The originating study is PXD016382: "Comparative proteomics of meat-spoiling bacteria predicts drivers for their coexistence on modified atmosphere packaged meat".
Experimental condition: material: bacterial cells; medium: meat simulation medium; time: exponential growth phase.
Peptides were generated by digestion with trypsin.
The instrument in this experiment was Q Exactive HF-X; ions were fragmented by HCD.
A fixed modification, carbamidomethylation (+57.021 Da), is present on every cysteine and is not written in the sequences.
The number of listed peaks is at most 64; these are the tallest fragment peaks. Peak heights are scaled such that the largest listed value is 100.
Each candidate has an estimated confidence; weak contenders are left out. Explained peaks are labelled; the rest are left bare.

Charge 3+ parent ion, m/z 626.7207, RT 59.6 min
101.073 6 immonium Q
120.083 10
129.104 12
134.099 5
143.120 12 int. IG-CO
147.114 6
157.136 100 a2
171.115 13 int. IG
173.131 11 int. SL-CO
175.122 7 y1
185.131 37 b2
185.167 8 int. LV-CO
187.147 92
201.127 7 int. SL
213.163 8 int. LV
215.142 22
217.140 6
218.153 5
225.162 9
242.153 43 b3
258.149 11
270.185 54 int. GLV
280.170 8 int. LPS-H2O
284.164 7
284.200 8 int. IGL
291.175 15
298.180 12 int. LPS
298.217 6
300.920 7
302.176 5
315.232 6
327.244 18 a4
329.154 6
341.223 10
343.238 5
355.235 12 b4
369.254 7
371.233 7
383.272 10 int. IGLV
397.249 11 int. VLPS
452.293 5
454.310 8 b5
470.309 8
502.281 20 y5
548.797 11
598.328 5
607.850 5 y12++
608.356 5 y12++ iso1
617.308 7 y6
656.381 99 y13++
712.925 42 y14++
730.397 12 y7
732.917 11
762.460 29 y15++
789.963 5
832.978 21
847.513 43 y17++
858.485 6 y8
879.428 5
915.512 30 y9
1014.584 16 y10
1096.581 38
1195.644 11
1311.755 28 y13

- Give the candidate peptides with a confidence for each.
  AIGLVLPSLVGKLDGAAQR
Probability: 0.99
Other candidates: none

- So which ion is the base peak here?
  Peak m/z 157.136 -> a2: the first 2 residues (AI), charge 1+, minus CO.

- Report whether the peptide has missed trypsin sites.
  Yes; the enzyme missed 1, after K12.

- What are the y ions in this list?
  y1, y5, y6, y7, y8, y9, y10, y12, y13, y14, y15 and y17.

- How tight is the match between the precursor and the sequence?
  A theoretical m/z of 626.7106 puts the error at +16.2 ppm.